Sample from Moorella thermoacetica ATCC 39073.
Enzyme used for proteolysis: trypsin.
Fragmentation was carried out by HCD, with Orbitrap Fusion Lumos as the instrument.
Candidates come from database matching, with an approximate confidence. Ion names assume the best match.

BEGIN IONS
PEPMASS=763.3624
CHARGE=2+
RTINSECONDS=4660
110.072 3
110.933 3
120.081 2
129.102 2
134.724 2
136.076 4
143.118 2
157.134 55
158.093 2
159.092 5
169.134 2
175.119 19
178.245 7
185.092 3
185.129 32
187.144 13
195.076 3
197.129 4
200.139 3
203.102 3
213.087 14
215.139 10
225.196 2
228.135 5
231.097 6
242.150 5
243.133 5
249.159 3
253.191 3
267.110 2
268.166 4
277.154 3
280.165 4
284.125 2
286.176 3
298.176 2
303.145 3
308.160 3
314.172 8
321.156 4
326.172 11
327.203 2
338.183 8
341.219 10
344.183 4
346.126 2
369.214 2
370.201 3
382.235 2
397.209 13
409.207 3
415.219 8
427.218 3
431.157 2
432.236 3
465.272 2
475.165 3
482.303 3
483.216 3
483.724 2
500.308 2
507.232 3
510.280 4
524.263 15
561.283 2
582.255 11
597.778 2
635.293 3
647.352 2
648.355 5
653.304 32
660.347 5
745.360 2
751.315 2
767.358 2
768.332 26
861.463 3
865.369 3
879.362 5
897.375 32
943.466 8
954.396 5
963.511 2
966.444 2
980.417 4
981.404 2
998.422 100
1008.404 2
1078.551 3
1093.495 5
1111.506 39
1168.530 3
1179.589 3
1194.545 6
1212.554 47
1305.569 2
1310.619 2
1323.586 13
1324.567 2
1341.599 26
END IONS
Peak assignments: 175.119 = y_1, 338.183 = y_2, 524.263 = y_3, 653.304 = y_4, 768.332 = y_5, 897.375 = y_6, 998.422 = y_7, 1111.506 = y_8, 1212.554 = y_9, 1341.599 = y_10, 185.129 = b_2, 314.172 = b_3, 415.219 = b_4, 158.093 = y_1-NH3, 321.156 = y_2-NH3, 507.232 = y_3-NH3, 635.293 = y_4-H2O, 879.362 = y_6-H2O, 980.417 = y_7-H2O, 981.404 = y_7-NH3, 1093.495 = y_8-H2O, 1194.545 = y_9-H2O, 597.778 = y_9-H2O^2+, 1323.586 = y_10-H2O, 1324.567 = y_10-NH3, 397.209 = b_4-H2O, 157.134 = a_2, 286.176 = a_3, 187.144 = int. TL-CO, 197.129 = int. TL-H2O, 203.102 = int. ET-CO, 213.087 = int. ET-H2O, 215.139 = int. TL, 231.097 = int. ET, 243.133 = int. LE, 326.172 = int. LET-H2O, 344.183 = int. LET, 346.126 = int. TED, 431.157 = int. DEW, 475.165 = int. TEDE, 136.076 = Y immonium, 159.092 = W immonium
Proposed peptides: {"ALETLTEDEWYR": "99%"}
Modifications: none | Elemental formula: C68H100N16O24 | Intensity explained: 76% | Measured neutral mass: 1524.710 Da | Cleavage: one end was not made by the enzyme | Order not fixed by the main ion series: A1-L2